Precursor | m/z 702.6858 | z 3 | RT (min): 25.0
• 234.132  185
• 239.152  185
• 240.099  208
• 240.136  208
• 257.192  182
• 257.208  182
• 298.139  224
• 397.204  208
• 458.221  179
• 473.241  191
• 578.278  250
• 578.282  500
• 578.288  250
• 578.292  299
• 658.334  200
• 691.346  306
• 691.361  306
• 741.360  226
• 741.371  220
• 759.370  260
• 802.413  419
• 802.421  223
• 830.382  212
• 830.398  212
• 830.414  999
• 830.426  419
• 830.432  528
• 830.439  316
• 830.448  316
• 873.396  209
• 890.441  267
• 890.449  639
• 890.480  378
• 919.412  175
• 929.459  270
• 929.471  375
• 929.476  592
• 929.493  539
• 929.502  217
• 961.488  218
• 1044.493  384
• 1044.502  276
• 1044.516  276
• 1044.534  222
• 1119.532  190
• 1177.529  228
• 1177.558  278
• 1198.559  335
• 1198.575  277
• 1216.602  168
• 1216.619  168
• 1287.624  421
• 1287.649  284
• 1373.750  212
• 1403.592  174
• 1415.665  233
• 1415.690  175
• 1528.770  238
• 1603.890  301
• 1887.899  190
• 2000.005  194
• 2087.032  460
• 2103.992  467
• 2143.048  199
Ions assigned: 578.28 [y5], 691.36 [y6], 890.45 [y8], 961.49 [y9], 1177.56 [y11], 658.33 [b5], 759.37 [b6], 830.41 [b7], 929.48 [b8], 1044.52 [b9], 1216.60 [b11], 1287.62 [b12], 1415.69 [b13], 1528.77 [b14], 473.24 [y4-H2O], 1044.53 [y10-H2O], 741.37 [b6-H2O], 1198.58 [b11-H2O], 802.42 [a7], 458.22 [internal QISE]
Top hit: DLRSWTAVDTAAQISEQKS 99%
Calculated monoisotopic mass: 2105.0389 Da
Precursor mass error: -1.6 ppm
Explained intensity: 34%
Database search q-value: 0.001
Source protein: HLA class I histocompatibility antigen, alpha chain E (HLA-E, P13747)
Position in protein: 150-168
Protein's organism: Homo sapiens
Neutral mass: 2105.036 Da

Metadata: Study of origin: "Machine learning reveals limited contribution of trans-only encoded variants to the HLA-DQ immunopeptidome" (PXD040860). The biological material was derived from Homo sapiens. Sample conditions: run type: fraction series; strain: IHW09052; material: HLA-homozygous B lymphoblastoid cells; medium: RPMI with 15% fetal bovine serum and sodium pyruvate; extract: HLA-DQ-bound peptides (SPVL3 antibody affinity eluate); fraction: RP-HPLC fraction 21. Protease treatment was omitted before the peptides were measured. MS/MS acquired on TripleTOF 5600.